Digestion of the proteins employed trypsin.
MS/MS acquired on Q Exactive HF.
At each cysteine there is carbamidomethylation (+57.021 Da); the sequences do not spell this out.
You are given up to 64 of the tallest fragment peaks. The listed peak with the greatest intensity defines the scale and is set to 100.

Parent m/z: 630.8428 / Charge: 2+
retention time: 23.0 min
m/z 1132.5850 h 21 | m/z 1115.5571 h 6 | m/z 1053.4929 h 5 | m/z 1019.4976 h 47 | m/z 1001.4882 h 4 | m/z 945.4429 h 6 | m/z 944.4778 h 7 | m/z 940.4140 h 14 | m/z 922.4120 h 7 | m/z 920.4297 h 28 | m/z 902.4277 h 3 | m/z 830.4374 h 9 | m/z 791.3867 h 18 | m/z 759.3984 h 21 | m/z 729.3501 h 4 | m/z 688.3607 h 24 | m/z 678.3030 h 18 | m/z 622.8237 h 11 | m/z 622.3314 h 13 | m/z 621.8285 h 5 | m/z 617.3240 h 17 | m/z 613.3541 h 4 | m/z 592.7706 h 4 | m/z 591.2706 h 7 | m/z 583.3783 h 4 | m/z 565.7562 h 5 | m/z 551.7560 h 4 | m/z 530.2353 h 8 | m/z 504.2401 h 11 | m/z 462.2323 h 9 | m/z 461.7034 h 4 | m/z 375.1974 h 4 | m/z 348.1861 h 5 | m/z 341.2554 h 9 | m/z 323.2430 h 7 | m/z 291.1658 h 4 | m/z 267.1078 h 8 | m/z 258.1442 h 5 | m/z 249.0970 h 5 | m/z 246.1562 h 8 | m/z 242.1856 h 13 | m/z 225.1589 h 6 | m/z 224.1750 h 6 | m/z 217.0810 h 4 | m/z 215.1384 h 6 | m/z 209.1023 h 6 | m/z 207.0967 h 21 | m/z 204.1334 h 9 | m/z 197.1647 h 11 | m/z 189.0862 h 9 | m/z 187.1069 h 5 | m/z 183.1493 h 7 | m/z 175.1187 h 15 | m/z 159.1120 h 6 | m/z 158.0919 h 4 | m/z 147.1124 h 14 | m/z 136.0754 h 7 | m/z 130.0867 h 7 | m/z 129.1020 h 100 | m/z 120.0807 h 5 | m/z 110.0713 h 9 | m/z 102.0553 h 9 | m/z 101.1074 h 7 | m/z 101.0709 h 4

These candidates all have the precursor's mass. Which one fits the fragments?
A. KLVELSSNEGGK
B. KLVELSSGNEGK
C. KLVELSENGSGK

Candidate C. Matches (b and y ions) = 12 for A, 12 for B and 14 for C.

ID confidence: confident
Explained peaks: 101.11 [a1], 102.06 [imm. E], 129.10 [y1-H2O], 130.09 [y1-NH3], 147.11 [y1], 187.11 [y2-NH3], 204.13 [y2], 224.18 [b2-H2O], 225.16 [b2-NH3], 242.19 [b2], 291.17 [y3], 323.24 [b3-H2O], 341.26 [b3], 348.19 [y4], 462.23 [y5], 583.38 [b5], 591.27 [y6], 622.33 [prec-NH3++], 678.30 [y7], 791.39 [y8], 920.43 [y9], 1001.49 [y10-H2O], 1019.50 [y10], 1115.56 [y11-NH3], 1132.59 [y11]
Likely also present: KRADEESENAAALEEAR (3+, m/z 630.30): 175.12 [y1], 246.16 [y2], 375.20 [y3], 504.24 [y4], 617.32 [y5], 688.36 [y6], 729.35 [b6], 759.40 [y7], 830.44 [y8], 944.48 [y9]